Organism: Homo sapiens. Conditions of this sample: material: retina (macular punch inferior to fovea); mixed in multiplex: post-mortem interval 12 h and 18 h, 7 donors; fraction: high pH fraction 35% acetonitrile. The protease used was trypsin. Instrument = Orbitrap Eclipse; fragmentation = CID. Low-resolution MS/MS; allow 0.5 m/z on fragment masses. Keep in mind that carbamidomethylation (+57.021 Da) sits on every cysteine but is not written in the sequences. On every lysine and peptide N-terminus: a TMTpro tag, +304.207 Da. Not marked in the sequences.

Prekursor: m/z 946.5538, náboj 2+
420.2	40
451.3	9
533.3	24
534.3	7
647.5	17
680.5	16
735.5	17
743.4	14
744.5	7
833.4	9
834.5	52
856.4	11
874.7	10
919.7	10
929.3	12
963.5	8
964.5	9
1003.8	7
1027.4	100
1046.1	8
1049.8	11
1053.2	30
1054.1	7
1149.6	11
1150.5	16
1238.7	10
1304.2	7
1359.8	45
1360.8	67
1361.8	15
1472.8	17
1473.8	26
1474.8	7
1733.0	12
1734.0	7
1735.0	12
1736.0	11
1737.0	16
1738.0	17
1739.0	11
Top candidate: DIPIWGTLIQYIR - 70%
Measured neutral mass: 1891.093 Da
Marked peaks: y3 451.3, y8 963.5, y9 1149.6, y11 1359.8, y11 2+ 680.5, y12 1472.8, b1 420.2, b2 533.3, b4 743.4, b2 iso1 534.3, b4 iso1 744.5